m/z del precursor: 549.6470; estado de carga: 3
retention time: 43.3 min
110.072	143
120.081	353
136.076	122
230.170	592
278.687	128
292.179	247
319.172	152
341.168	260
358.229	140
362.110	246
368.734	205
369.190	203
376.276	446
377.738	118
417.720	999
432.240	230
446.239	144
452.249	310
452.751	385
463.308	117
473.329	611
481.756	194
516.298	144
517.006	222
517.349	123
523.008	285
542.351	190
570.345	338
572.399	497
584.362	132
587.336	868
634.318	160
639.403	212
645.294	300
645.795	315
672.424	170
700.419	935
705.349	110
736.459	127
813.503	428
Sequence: (tmt)-QTGAILPPS(ph)PK(tmt)
Match probability: 0.99
Modifications: a TMT 6/10/11-plex tag on the N-terminus, phosphorylation on S9 and a TMT 6/10/11-plex tag on K11; Chemical formula: C66[13C]8H126N15[15N]2O22P; Monoisotopic mass: 1645.9210 Da; Mass error: -1.1 ppm; Backbone bonds with an ion: 8 of 10; Protein: Lipoamide acyltransferase component of branched-chain alpha-keto acid dehydrogenase complex, mitochondrial (Dbt, P53395); Residues: 212-222
Fragment ions: 230.170 is intact tag; 358.229 is b1; 362.110 is int. PPS(ph); 368.734 is y5-H3PO4++; 369.190 is y4++; 376.276 is y1; 417.720 is y5++; 473.329 is y2; 516.298 is b3; 542.351 is y3-H3PO4; 587.336 is b4; 639.403 is y4-H3PO4; 672.424 is a5; 700.419 is b5; 736.459 is y5-H3PO4; 813.503 is b6

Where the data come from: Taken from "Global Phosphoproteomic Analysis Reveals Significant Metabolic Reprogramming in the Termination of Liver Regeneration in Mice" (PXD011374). Sample origin: Mus musculus. The proteins had been digested by trypsin. Run on Q Exactive Plus, fragmented with HCD.